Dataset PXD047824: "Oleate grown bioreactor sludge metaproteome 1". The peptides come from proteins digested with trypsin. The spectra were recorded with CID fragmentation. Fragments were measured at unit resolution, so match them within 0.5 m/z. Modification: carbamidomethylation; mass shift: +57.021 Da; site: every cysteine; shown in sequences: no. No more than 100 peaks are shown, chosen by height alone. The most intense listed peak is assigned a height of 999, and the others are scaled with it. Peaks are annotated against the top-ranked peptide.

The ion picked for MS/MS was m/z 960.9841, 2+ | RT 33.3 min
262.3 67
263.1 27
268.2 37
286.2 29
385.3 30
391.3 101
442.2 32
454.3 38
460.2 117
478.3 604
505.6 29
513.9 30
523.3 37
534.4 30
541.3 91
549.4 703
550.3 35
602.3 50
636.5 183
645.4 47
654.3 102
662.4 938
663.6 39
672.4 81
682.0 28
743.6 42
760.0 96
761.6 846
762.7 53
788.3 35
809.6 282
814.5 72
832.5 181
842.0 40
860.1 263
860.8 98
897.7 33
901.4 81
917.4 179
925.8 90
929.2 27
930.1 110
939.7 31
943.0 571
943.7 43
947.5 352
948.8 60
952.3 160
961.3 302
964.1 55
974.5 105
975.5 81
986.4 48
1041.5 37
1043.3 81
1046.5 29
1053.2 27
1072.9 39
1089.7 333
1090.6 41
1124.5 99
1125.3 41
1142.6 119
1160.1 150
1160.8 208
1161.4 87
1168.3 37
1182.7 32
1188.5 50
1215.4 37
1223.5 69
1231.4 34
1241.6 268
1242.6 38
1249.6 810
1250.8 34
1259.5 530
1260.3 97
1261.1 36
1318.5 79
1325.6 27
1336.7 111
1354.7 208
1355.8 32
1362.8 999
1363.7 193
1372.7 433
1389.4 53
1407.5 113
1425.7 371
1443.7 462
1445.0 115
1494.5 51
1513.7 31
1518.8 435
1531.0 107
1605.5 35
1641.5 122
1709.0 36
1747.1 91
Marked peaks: 262.3 = y2, 286.2 = b3-18, 385.3 = b4-18, 391.3 = y3, 442.2 = b5-18, 460.2 = b5, 478.3 = y4, 541.3 = b6-18, 549.4 = y5, 550.3 = y5 iso1, 645.4 = y6-17, 654.3 = b7-18, 662.4 = y6, 663.6 = y6 iso1, 672.4 = b7, 682.0 = y13^2, 743.6 = y7-18, 760.0 = y15^2, 761.6 = y7, 762.7 = y7 iso1, 809.6 = y16^2, 814.5 = b8-18, 832.5 = b8, 860.1 = y17^2, 860.8 = y8, 917.4 = y9, 947.5 = b9, 952.3 = parent-18^2, 974.5 = y10, 975.5 = y10 iso1, 986.4 = b10-18, 1089.7 = y11, 1090.6 = y11 iso1, 1142.6 = b12-18, 1160.8 = b12, 1241.6 = b13-18, 1242.6 = b13-18 iso1, 1249.6 = y12, 1259.5 = b13, 1260.3 = b13 iso1, 1354.7 = b14-18, 1355.8 = b14-18 iso1, 1362.8 = y13, 1363.7 = y13 iso1, 1372.7 = b14, 1425.7 = b15-18, 1443.7 = b15, 1518.8 = y15, 1531.0 = b16, 1747.1 = b18
Peptide: TTTVGVLCDGGVVLASESR, probability 99%
Mods: only the fixed ones
Molecular formula: C79H137N23O30S
Theoretical neutral mass: 1919.9622 Da
Precursor mass error: -4.5 ppm
Explained intensity: 76%
Specificity: one end was not made by the enzyme
Residues whose order the peaks leave open: none